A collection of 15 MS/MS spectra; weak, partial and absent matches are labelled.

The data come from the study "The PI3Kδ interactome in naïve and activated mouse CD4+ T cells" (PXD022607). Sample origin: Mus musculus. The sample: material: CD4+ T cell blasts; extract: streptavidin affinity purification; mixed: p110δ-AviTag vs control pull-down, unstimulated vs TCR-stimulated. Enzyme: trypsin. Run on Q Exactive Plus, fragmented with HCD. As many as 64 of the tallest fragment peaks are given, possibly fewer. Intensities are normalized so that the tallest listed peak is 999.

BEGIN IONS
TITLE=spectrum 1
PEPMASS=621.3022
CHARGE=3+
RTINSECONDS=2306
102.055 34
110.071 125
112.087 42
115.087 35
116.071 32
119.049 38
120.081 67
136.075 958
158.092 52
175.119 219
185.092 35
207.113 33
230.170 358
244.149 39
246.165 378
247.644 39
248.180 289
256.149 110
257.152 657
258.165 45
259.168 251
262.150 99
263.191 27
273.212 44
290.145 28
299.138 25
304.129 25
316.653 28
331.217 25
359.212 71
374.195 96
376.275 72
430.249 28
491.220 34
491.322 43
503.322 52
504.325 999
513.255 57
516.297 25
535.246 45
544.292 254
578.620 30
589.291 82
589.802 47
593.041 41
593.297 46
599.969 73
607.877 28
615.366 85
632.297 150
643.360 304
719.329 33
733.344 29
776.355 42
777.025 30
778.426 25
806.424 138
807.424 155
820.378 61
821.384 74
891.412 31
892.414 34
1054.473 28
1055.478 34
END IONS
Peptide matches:
1. (tmt)-EANVYYASTPSGESR picked at isotope +2	very high
PTMs: a TMT 6/10/11-plex tag on the N-terminus
Cleavages seen: 12 of 14
Precursor neutral mass: 1860.885 Da (M+2 peak)
Peak annotations: 102.055: imm. E; 112.087: imm. R-17; 136.075: imm. Y; 158.092: y1-17; 175.119: y1; 230.170: intact tag; 262.150: y2; 316.653: y6^2+; 331.217: a1; 359.212: b1; 430.249: b2; 516.297: a3; 535.246: y5; 544.292: b3; 615.366: a4; 632.297: y6; 643.360: b4; 733.344: y7; 778.426: a5; 806.424: b5; 807.424: b5 isotope; 820.378: y8; 821.384: y8 isotope; 891.412: y9; 892.414: y9 isotope; 1054.473: y10; 1055.478: y10 isotope

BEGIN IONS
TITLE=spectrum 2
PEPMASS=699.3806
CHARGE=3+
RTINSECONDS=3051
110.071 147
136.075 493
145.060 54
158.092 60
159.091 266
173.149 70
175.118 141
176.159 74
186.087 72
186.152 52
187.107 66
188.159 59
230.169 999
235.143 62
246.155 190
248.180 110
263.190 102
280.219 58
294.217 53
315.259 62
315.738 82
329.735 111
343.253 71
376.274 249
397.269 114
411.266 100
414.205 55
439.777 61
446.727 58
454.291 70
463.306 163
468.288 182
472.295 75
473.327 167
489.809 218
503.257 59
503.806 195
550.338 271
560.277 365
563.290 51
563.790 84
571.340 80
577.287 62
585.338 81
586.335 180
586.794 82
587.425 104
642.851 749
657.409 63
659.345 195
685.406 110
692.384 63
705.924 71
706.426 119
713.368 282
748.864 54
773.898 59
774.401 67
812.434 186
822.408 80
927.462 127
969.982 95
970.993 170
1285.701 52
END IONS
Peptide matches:
1. (tmt)-K(tmt)AYGGAYDVM(diox)SSK(tmt)	high
PTMs: a TMT 6/10/11-plex tag on the N-terminus, a TMT 6/10/11-plex tag on K1, dioxidation on M10 and a TMT 6/10/11-plex tag on K13
Mass error: -1.4 ppm
Cleavages seen: 12 of 12
Precursor neutral mass: 2095.120 Da
Peak annotations: 136.075: imm. Y; 186.087: internal-GGA; 230.169: intact tag; 294.217: b1^2+; 329.735: b2^2+; 376.274: y1; 411.266: b3^2+; 439.777: b4^2+; 463.306: y2; 468.288: b5^2+; 503.806: b6^2+; 550.338: y3; 585.338: b7^2+; 587.425: b1; 642.851: b8^2+; 692.384: b9^2+; 713.368: y4; 773.898: b10^2+; 774.401: b10^2+ isotope; 812.434: y5; 927.462: y6

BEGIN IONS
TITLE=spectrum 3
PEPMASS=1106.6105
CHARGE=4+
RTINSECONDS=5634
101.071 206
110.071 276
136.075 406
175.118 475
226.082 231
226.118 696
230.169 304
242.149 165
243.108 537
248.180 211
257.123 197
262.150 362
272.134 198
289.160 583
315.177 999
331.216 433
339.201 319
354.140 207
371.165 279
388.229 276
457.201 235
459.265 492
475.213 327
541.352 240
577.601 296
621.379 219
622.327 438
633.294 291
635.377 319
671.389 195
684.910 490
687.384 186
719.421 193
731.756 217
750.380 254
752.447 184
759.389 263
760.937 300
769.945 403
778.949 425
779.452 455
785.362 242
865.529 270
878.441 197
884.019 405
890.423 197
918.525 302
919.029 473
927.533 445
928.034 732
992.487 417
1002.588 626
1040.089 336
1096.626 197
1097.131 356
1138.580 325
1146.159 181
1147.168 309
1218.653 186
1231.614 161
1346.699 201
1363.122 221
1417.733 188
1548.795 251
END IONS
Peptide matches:
1. (tmt)-TPLPNLHPGLVSTPISPQLVNQQLVMAQLLNQQYAVNR picked at isotope +2	high
2. (tmt)-TPLPNLHPGLVSTPISPQLVN(deam)QQLVMAQLLNQQYAVNR picked at isotope +1	very low
Either deamidation, or the instrument picked a heavier isotope.
PTMs: a TMT 6/10/11-plex tag on the N-terminus
Cleavages seen: 24 of 37
Precursor neutral mass: 4422.413 Da (M+2 peak)
Peak annotations, assuming the first: 101.071: imm. Q; 110.071: imm. H; 136.075: imm. Y; 175.118: y1; 226.118: internal-PQ; 230.169: intact tag; 242.149: internal-QL; 243.108: internal-NQ; 257.123: internal-QQ; 272.134: y2-17; 289.160: y2; 331.216: b1; 339.201: internal-PQL; 371.165: internal-NQQ; 388.229: y3; 459.265: y4; 541.352: b3; 622.327: y5; 635.377: b10^2+; 684.910: b11^2+; 719.421: b12-18^2+; 750.380: y6; 752.447: b5; 769.945: b13-18^2+; 778.949: b13^2+; 779.452: b13^2+ isotope; 865.529: b6; 878.441: y7; 884.019: b15^2+; 918.525: b16-18^2+; 919.029: b16-18^2+ isotope; 927.533: b16^2+; 928.034: b16^2+ isotope; 992.487: y8; 1002.588: b7; 1040.089: b18^2+; 1096.626: b19^2+; 1097.131: b19^2+ isotope; 1146.159: b20^2+; 1218.653: y10; 1346.699: y11; 1548.795: y13

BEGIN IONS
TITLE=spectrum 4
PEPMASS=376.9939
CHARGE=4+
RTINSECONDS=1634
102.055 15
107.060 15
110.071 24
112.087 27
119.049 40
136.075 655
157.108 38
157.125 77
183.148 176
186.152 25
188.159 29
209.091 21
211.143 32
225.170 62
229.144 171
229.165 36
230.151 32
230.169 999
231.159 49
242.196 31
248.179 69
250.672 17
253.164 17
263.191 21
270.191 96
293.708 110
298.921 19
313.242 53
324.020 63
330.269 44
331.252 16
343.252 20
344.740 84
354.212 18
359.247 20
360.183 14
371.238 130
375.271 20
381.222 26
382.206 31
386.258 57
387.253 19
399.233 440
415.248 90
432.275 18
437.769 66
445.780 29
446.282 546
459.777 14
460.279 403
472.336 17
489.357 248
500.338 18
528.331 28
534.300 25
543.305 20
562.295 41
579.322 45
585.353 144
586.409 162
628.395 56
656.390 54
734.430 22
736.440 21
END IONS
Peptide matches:
1. RLEYK(tmt)PIK(tmt)	very high
PTMs: a TMT 6/10/11-plex tag on K5 and a TMT 6/10/11-plex tag on K8
Mass error: -5.2 ppm
Cleavages seen: 5 of 7
Precursor neutral mass: 1503.946 Da
Peak annotations: 102.055: imm. E; 112.087: imm. R-17; 136.075: imm. Y; 183.148: internal-PI-28; 211.143: internal-PI; 230.169: intact tag; 242.196: a2; 253.164: b2-17; 270.191: b2; 293.708: y3^2+; 359.247: y1-17; 371.238: a3; 381.222: b3-18; 382.206: b3-17; 399.233: b3; 460.279: b5^2+; 472.336: y4^2+; 489.357: y2; 534.300: a4; 562.295: b4; 586.409: y3

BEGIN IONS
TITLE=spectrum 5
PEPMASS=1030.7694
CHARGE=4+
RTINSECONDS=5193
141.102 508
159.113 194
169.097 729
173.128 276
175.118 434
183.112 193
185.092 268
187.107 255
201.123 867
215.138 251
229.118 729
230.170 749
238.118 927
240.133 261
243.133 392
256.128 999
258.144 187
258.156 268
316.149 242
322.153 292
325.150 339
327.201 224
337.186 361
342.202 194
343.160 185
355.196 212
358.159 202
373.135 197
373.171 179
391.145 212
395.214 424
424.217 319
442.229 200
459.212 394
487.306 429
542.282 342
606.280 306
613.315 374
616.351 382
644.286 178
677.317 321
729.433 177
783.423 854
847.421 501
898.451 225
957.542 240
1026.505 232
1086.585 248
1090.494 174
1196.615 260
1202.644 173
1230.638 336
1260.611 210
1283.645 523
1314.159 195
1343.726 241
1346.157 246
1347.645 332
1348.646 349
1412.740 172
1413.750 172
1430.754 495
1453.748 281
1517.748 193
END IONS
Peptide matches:
1. LDLEEK(tmt)EGSLSPASVSSDTLSDLGISGLQDGLAFHM(ox)R	high
PTMs: a TMT 6/10/11-plex tag on K6 and oxidation on M36
Mass error: -0.9 ppm
Cleavages seen: 16 of 36
Precursor neutral mass: 4119.048 Da
Peak annotations: 175.118: y1; 201.123: a2; 229.118: b2; 230.170: intact tag; 238.118: internal-SPA-18; 240.133: internal-GSL-18; 256.128: internal-SPA; 258.144: internal-GSL; 258.156: y2-64; 316.149: internal-LSD; 322.153: y2; 342.202: b3; 343.160: internal-SPAS; 355.196: internal-PASV; 358.159: internal-DLE; 373.171: internal-SDLG; 391.145: internal-SSDT; 395.214: y3-64; 424.217: y7^2+; 442.229: internal-PASVS; 459.212: y3; 542.282: y4-64; 606.280: y4; 613.315: y5-64; 616.351: internal-EEK(tmt); 677.317: y5; 729.433: internal-LEEK(tmt); 783.423: y7-64; 847.421: y7; 898.451: y8-64; 957.542: b6; 1026.505: p-17^4+; 1086.585: b7; 1196.615: y11-64; 1202.644: a9; 1230.638: b9; 1260.611: y11; 1283.645: y12-64; 1343.726: b10; 1347.645: y12; 1348.646: y12 isotope; 1412.740: b11-18; 1413.750: b11-18 isotope; 1430.754: b11; 1453.748: y14-64; 1517.748: y14

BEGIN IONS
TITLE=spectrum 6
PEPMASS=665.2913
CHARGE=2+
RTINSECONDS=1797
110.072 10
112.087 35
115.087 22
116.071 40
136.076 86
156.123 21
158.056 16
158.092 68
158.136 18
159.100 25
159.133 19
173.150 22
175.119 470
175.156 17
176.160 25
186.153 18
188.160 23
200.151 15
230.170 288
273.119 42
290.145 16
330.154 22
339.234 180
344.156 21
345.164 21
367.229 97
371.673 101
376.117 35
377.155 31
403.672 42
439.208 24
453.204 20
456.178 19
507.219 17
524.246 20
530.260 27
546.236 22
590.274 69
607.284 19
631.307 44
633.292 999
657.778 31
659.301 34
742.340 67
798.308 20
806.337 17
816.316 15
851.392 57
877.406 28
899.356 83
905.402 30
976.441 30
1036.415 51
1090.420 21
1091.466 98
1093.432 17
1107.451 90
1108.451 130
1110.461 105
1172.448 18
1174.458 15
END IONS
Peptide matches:
1. (tmt)-HM(ox)EM(diox)YADR	high
PTMs: a TMT 6/10/11-plex tag on the N-terminus, oxidation on M2 and dioxidation on M4
Mass error: -0.9 ppm
Cleavages seen: 5 of 7
Precursor neutral mass: 1328.568 Da
Peak annotations: 110.072: imm. H; 112.087: imm. R-17; 136.076: imm. Y; 158.092: y1-17; 175.119: y1; 230.170: intact tag; 273.119: y2-17; 290.145: y2; 339.234: a1; 344.156: y3-17; 367.229: b1; 403.672: b4^2+; 507.219: y4-17; 524.246: y4; 633.292: p-64^2+; 742.340: b4-64; 798.308: y6-18; 806.337: b4; 816.316: y6; 899.356: y7-64; 905.402: b5-64; 976.441: b6-64; 1091.466: b7-64

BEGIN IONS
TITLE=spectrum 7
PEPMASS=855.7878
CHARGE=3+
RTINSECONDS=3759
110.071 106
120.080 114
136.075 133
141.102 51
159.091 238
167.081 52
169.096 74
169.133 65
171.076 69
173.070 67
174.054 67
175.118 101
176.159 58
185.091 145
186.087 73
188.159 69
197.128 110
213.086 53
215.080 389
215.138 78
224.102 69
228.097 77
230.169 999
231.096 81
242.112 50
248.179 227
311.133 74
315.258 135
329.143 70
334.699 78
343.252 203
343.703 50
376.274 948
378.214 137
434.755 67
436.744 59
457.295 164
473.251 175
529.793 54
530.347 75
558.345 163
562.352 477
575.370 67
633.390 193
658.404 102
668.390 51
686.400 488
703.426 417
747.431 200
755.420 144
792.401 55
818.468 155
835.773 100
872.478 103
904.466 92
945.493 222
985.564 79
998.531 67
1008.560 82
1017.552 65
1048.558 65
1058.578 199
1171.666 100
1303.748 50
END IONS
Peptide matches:
1. (tmt)-INTQWWLTSGTTEANAWK(tmt)	moderate
Precursor neutral mass: 2564.342 Da
Peak annotations: 159.091: imm. W; 186.087: internal-AN; 197.128: internal-LT-18; 213.086: internal-TE-18; 215.138: internal-LT; 230.169: intact tag; 231.096: internal-TE; 315.258: a1; 343.252: b1; 376.274: y1; 457.295: b2; 530.347: a3; 558.345: b3; 562.352: y2; 633.390: y3; 658.404: a4; 668.390: b4-18; 686.400: b4; 747.431: y4; 818.468: y5; 872.478: b5; 1048.558: y7

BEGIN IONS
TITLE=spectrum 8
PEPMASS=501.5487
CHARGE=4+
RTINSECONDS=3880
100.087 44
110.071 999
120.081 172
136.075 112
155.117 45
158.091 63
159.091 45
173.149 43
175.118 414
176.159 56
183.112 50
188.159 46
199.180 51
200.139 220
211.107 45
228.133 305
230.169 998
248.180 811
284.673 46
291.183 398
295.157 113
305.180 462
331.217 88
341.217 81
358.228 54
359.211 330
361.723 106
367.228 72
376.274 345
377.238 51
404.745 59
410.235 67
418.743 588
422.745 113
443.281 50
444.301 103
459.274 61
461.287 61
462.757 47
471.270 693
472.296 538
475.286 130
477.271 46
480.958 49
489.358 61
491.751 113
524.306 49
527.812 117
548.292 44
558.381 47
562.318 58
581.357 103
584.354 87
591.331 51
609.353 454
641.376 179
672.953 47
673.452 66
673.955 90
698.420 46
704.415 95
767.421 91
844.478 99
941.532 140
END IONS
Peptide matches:
1. (tmt)-ELHINLIPS(-h2o)K(tmt)QDR	moderate
2. (tmt)-ELHINLIPSK(tmt)QD(-h2o)R	very low
Positional isomers that this scan does not fully resolve.
Precursor neutral mass: 2002.166 Da
Peak annotations, assuming the first: 110.071: imm. H; 158.091: y1-17; 175.118: y1; 200.139: internal-IN-28; 228.133: internal-IN; 230.169: intact tag; 305.180: b3^2+; 331.217: a1; 341.217: internal-INL; 359.211: b1; 361.723: b4^2+; 418.743: b5^2+; 422.745: y5^2+; 444.301: a2; 462.757: y6-17^2+; 471.270: y6^2+; 472.296: b2; 475.286: b6^2+; 527.812: y7^2+; 581.357: a3; 584.354: y8^2+; 609.353: b3; 641.376: y9^2+; 767.421: internal-PS(-h2o)K(tmt)QD; 844.478: y5; 941.532: y6

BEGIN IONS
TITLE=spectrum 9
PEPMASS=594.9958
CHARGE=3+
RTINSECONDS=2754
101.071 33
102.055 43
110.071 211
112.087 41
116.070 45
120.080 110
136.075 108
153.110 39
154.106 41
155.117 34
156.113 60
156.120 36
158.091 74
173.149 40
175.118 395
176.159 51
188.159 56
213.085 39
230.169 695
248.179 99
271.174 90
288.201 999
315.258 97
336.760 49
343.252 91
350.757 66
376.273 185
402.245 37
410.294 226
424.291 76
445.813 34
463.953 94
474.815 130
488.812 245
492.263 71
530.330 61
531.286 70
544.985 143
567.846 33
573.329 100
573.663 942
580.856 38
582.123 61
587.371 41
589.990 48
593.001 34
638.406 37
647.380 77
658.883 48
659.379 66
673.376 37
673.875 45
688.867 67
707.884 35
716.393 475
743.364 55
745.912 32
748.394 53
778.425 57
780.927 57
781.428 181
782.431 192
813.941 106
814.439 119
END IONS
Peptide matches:
1. (tmt)-IK(tmt)FEM(ox)EQN(deam)LR	moderate
2. (tmt)-IK(tmt)FEM(ox)EQ(deam)NLR	very low
Positional isomers that this scan does not fully resolve.
Precursor neutral mass: 1781.966 Da
Peak annotations, assuming the first: 101.071: imm. Q; 102.055: imm. E; 112.087: imm. R-17; 120.080: imm. F; 158.091: y1-17; 175.118: y1; 230.169: intact tag; 271.174: y2-17; 288.201: y2; 315.258: a1; 343.252: b1; 350.757: b2^2+; 424.291: b3^2+; 488.812: b4^2+; 531.286: y4; 573.663: p-64^3+; 743.364: y6-64; 748.394: b8^2+

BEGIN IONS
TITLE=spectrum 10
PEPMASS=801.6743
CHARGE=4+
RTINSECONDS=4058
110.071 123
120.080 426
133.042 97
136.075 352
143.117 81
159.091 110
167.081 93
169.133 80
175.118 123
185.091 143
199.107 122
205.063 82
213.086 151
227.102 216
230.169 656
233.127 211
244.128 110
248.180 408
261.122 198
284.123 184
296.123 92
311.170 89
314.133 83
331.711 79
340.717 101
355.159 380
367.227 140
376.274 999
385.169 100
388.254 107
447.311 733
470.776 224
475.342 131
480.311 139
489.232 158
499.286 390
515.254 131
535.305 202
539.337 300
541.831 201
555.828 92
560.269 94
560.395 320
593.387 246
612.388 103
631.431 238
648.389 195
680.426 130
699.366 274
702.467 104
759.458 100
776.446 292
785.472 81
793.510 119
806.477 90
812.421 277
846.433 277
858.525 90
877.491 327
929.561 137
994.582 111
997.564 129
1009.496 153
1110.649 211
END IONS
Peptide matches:
1. (tmt)-HLLSLM(ox)GIPYLDAPSEAEASC(cam)AALAK(tmt) picked at isotope +1	very high
PTMs: a TMT 6/10/11-plex tag on the N-terminus, oxidation on M6, carbamidomethylation on C21 and a TMT 6/10/11-plex tag on K26
Cleavages seen: 12 of 25
Precursor neutral mass: 3202.668 Da (M+1 peak)
Peak annotations: 110.071: imm. H; 133.042: imm. C(cam); 136.075: imm. Y; 230.169: intact tag; 284.123: internal-DAP; 296.123: internal-PSE-18; 314.133: internal-PSE; 331.711: b4-18^2+; 340.717: b4^2+; 367.227: b1; 376.274: y1; 385.169: internal-APSE; 388.254: b5-18^2+; 447.311: y2; 470.776: b6^2+; 480.311: b2; 489.232: internal-PYLD; 499.286: b7^2+; 555.828: b8^2+; 560.269: internal-PYLDA; 560.395: y3; 631.431: y4; 680.426: b4; 702.467: y5; 793.510: b5; 997.564: b7; 1110.649: b8

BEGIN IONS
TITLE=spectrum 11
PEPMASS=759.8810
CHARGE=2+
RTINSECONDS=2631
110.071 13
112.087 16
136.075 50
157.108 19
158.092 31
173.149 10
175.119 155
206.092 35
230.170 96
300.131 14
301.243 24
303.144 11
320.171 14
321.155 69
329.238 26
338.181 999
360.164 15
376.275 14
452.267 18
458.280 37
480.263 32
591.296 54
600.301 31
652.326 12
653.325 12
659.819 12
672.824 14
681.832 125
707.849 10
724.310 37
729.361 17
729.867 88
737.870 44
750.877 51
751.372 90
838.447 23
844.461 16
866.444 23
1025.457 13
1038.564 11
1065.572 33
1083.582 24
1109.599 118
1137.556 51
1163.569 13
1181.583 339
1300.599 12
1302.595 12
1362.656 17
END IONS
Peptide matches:
1. (tmt)-VEVGTEVTDYR, carrying a sodium ion in place of a proton (+21.982 Da) at an undetermined site	high
Precursor neutral mass: 1517.747 Da
Peak annotations: 112.087: imm. R-17; 136.075: imm. Y; 157.108: y1-18; 158.092: y1-17; 175.119: y1; 230.170: intact tag; 301.243: a1; 320.171: y2-18; 321.155: y2-17; 329.238: b1; 338.181: y2; 458.280: b2; 653.325: y5; 750.877: p-18^2+; 751.372: p-17^2+; 838.447: a6; 866.444: b6; 1163.569: b9-18; 1181.583: b9

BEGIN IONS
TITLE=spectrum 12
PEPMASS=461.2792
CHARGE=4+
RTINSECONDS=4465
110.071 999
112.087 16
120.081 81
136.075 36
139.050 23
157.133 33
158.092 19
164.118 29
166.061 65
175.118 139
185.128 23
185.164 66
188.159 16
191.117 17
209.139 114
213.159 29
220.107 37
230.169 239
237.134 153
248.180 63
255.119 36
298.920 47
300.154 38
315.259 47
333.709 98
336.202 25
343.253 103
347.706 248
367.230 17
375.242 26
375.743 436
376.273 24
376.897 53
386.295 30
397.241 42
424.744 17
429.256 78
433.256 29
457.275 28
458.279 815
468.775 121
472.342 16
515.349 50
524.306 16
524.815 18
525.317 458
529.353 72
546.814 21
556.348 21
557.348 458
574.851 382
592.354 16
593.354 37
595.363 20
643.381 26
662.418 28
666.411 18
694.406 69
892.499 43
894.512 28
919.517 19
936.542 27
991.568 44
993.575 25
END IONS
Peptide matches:
1. (tmt)-IDVHVLADAFK(tmt)R	very high
PTMs: a TMT 6/10/11-plex tag on the N-terminus and a TMT 6/10/11-plex tag on K11
Mass error: -2.8 ppm
Cleavages seen: 9 of 11
Precursor neutral mass: 1841.088 Da
Peak annotations: 110.071: imm. H; 112.087: imm. R-17; 120.081: imm. F; 157.133: internal-LA-28; 158.092: y1-17; 175.118: y1; 185.128: internal-LA; 185.164: internal-VL-28; 209.139: internal-VH-28; 213.159: internal-VL; 230.169: intact tag; 237.134: internal-VH; 300.154: internal-LAD; 315.259: a1; 336.202: internal-VHV; 343.253: b1; 347.706: b4^2+; 367.230: y4-17^2+; 375.743: y4^2+; 397.241: b5^2+; 424.744: y5-17^2+; 429.256: y9^3+; 433.256: y5^2+; 458.279: b2; 468.775: y6^2+; 515.349: y2-17; 525.317: y7^2+; 529.353: a3; 546.814: b8^2+; 557.348: b3; 574.851: y8^2+; 643.381: y9^2+; 662.418: y3-17; 666.411: a4; 694.406: b4; 919.517: y6-17; 936.542: y6

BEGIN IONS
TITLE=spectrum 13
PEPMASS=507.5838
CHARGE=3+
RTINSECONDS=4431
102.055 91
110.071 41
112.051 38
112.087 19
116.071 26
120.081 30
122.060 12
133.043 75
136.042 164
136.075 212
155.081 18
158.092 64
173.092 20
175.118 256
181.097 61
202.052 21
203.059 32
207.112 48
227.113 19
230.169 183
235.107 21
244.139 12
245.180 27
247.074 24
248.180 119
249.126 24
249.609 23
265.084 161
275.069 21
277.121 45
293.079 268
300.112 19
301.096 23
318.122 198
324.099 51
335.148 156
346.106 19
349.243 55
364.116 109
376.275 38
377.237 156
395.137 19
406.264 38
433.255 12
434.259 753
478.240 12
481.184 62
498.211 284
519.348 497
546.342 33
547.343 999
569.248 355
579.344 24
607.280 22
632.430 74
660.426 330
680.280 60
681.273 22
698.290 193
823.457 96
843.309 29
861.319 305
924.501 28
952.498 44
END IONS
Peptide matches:
1. (tmt)-FGLIM(diox)EAYC(cam)R	high
PTMs: a TMT 6/10/11-plex tag on the N-terminus, dioxidation on M5 and carbamidomethylation on C9
Mass error: -4.6 ppm
Cleavages seen: 9 of 9
Precursor neutral mass: 1519.730 Da
Peak annotations: 102.055: imm. E; 112.087: imm. R-17; 120.081: imm. F; 133.043: imm. C(cam); 136.075: imm. Y; 158.092: y1-17; 175.118: y1; 207.112: internal-AY-28; 230.169: intact tag; 235.107: internal-AY; 249.126: internal-IM(diox)-28; 249.609: y3^2+; 265.084: internal-M(diox)E-28; 275.069: internal-M(diox)E-18; 277.121: internal-IM(diox); 293.079: internal-M(diox)E; 318.122: y2-17; 324.099: internal-YC(cam); 335.148: y2; 346.106: internal-M(diox)EA-18; 349.243: a1; 364.116: internal-M(diox)EA; 377.237: b1; 395.137: internal-AYC(cam); 406.264: a2; 434.259: b2; 481.184: y3-17; 498.211: y3; 519.348: a3; 547.343: b3; 569.248: y4; 632.430: a4; 660.426: b4; 680.280: y5-18; 698.290: y5; 823.457: b5; 843.309: y6-18; 861.319: y6; 924.501: a6; 952.498: b6

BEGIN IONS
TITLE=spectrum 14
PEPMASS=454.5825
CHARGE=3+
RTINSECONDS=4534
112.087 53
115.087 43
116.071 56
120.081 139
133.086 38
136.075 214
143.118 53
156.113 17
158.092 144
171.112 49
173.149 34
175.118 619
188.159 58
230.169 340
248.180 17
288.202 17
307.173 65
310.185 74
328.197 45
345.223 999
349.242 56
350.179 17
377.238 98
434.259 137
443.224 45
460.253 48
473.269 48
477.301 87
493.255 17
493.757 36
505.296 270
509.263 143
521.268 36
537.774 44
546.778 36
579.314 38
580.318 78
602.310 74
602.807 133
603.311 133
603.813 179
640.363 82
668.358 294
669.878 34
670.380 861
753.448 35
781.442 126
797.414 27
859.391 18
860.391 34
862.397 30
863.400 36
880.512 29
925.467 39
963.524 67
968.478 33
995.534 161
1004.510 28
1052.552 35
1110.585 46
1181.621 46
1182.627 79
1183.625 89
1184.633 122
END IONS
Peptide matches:
1. (tmt)-FGAYIVDGLR plus a sodium ion in place of a proton (+21.982 Da), site not determined	high
Precursor neutral mass: 1360.726 Da
Peak annotations: 112.087: imm. R-17; 120.081: imm. F; 136.075: imm. Y; 143.118: internal-GL-28; 158.092: y1-17; 171.112: internal-GL; 175.118: y1; 230.169: intact tag; 288.202: y2; 328.197: y3-17; 345.223: y3; 349.242: a1; 377.238: b1; 434.259: b2; 477.301: a3; 493.255: y9^2+; 505.296: b3; 640.363: a4; 668.358: b4; 753.448: a5; 781.442: b5; 880.512: b6; 968.478: y9-17

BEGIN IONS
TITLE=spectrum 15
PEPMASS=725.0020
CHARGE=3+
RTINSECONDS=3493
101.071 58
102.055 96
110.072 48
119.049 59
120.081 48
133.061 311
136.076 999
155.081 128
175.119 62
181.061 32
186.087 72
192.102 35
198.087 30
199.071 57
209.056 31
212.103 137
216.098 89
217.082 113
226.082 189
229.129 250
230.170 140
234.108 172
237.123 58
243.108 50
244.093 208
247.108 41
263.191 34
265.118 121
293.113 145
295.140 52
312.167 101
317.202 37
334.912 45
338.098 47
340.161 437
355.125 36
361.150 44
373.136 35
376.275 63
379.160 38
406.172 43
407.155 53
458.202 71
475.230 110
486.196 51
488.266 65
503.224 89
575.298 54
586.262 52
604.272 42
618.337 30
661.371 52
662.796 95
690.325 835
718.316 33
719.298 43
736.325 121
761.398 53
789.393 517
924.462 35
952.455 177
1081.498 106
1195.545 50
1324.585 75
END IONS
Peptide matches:
1. (tmt)-SGNSDVYENEIPGGQYTN	very high
PTMs: a TMT 6/10/11-plex tag on the N-terminus
Mass error: +1.5 ppm
Cleavages seen: 12 of 17
Precursor neutral mass: 2171.984 Da
Peak annotations: 101.071: imm. Q; 102.055: imm. E; 133.061: y1; 136.076: imm. Y; 155.081: internal-PG; 186.087: internal-GQ; 212.103: internal-PGG; 216.098: y2-18; 217.082: y2-17; 226.082: internal-EN-18; 230.170: intact tag; 234.108: y2; 237.123: internal-YT-28; 243.108: internal-GGQ; 244.093: internal-EN; 247.108: internal-YT-18; 265.118: internal-YT; 293.113: internal-YE; 317.202: b1; 340.161: internal-PGGQ; 355.125: internal-ENE-18; 373.136: internal-ENE; 379.160: y3-18; 406.172: internal-GGQY; 407.155: internal-YEN; 488.266: b3; 503.224: internal-PGGQY; 575.298: b4; 604.272: internal-PGGQYT; 690.325: b5; 718.316: y7-18; 719.298: y7-17; 736.325: y7; 761.398: a6; 789.393: b6; 924.462: a7; 952.455: b7; 1081.498: b8; 1195.545: b9; 1324.585: b10